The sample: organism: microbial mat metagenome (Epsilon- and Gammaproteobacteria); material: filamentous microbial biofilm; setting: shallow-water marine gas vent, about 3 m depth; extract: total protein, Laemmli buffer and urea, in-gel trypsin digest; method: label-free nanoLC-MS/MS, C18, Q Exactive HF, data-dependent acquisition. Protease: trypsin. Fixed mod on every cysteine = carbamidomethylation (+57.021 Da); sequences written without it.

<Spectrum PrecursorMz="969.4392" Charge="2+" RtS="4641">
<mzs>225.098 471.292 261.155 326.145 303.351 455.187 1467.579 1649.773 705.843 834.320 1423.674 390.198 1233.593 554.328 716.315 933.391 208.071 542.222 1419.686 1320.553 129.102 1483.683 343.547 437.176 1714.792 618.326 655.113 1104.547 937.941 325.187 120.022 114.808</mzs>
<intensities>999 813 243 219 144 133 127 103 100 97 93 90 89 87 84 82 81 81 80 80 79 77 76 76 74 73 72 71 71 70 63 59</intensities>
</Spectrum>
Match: SHTESYQVCS[Formyl]LM[Oxidation]PINK, probability 85%
Calculated mass: 1936.8659 Da
Cleavages seen: 8 of 15
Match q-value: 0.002
Order taken from the database: S1-H2, Q7-L11, P13-I14, N15-K16
Fragment assignments:
| m/z | ion |
|---|---|
| 225.10 | b2 |
| 471.29 | y4 |
| 261.16 | y2 |
| 326.15 | b3 |
| 455.19 | b4 |
| 1467.58 | b12 |
| 1649.77 | y14-CH4SO |
| 1233.59 | y10 |
| 554.33 | y5-CH4SO |
| 542.22 | b5 |
| 1419.69 | y12-CH4SO |
| 1320.55 | b11 |
| 129.10 | y1-H2O |
| 1483.68 | y12 |
| 437.18 | b4-H2O |
| 618.33 | y5 |
| 325.19 | internal-PIN |